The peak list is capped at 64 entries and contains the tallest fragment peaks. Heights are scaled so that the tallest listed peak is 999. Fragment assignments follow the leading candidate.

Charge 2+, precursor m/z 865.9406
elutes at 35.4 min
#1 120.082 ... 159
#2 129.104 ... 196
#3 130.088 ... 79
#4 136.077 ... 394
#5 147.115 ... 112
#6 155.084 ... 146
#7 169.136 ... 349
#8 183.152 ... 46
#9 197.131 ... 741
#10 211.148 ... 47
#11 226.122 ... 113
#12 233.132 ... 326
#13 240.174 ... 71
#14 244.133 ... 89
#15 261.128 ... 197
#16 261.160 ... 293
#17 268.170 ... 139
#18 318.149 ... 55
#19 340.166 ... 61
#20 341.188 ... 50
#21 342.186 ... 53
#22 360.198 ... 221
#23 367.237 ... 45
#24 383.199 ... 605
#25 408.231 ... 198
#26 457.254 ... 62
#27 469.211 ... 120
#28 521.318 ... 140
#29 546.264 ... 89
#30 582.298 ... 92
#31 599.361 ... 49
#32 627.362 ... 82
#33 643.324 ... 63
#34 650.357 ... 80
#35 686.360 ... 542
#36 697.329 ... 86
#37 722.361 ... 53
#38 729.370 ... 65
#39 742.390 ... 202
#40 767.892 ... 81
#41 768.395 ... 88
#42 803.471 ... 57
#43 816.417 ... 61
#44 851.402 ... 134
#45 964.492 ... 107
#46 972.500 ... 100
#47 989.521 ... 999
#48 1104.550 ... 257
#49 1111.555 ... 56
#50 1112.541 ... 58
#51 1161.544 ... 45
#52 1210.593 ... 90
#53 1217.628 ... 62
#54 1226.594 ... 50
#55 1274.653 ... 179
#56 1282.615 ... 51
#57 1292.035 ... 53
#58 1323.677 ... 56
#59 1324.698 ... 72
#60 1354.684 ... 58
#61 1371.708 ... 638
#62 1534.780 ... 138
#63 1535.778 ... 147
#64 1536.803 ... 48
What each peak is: y1 +K at 147.115, y2 +N at 261.160, y3 +F at 408.231, y4 +L at 521.318, y5 +E at 650.357, y8 +PNQ at 989.521, y9 +D at 1104.550, y10 +I at 1217.628, y11 +G at 1274.653, y12 +P at 1371.708, y12 2+ at 686.360, y13 +Y at 1534.780, y13 2+ at 767.892, y14 2+ +P at 816.417, b2 +VP at 197.131, b3 +Y at 360.198, b4 +P at 457.254, b6 +GI at 627.362, b7 +D at 742.390, b11 at 1210.593, b12 +L at 1323.677, y1-H2O at 129.104, y1-NH3 at 130.088, y2-NH3 at 244.133, y8-NH3 at 972.500, y12-NH3 at 1354.684, b3-H2O at 342.186, a2 at 169.136, a6 at 599.361, int. PG at 155.084, int. PY-CO at 233.132, int. PY at 261.128, int. PGI at 268.170, int. YPG at 318.149, int. PNQ at 340.166, int. PGID at 383.199, int. PNQE at 469.211, int. PNQEL at 582.298, int. PNQELF at 729.370, immonium F at 120.082, immonium Y at 136.077, y13 2+ isotope at 768.395, y13 isotope at 1535.778
Plausible peptides:
#1 VPYPGIDPNQELFNK (99%)
Modifications: none; Elemental formula: C80H119N19O24; Monoisotopic mass: 1729.8675 Da; Precursor mass error: -0.5 ppm; Matched intensity: 86%; Bonds covered: 12 of 14; Neutral mass: 1729.867 Da; Stretches of unproven order: P8-Q10

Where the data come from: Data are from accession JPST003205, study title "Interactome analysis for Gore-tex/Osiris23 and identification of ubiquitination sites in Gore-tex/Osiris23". Species sampled: Drosophila melanogaster. Sample conditions: strain: Schneider 2 (S2) cells; material: cultured cells; medium: Sf-900II serum-free medium. The digest was prepared with trypsin.